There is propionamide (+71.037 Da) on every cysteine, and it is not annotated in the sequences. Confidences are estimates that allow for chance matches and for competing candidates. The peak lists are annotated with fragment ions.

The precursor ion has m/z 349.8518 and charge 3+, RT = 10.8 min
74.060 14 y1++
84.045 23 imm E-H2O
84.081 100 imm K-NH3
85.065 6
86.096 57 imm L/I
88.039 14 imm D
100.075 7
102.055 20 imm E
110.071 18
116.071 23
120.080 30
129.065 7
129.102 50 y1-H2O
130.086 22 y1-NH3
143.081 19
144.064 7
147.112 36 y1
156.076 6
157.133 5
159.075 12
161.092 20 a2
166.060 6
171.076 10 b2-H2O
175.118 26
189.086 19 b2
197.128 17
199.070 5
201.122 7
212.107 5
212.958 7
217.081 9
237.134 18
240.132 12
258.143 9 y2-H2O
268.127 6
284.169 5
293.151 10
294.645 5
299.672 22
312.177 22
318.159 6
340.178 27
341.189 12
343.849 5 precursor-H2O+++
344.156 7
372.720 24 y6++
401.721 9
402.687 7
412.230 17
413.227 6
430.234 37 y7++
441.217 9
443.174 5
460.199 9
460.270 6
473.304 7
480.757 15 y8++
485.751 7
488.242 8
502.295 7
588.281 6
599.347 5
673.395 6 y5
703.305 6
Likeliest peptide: STDALRQEK
Confidence in the match: 99%
Calculated monoisotopic mass: 1046.5356 Da
Share of listed intensity explained: 50%
Protein: Fibulin-1 (FBLN1, A0A3Q1MJB2)
Residues: 566-574
Organism: Bos taurus
Measured neutral mass: 1046.534 Da
Order taken from the database: L5-E8

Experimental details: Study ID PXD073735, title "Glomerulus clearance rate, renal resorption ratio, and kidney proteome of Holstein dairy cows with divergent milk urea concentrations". Species of origin: Bos taurus. Sample conditions: strain: German Holstein; material: kidney cortex and medulla; medium: total mixed ration, 15% crude protein. Proteins were subjected to digestion with trypsin. Spectra from Q Exactive HF.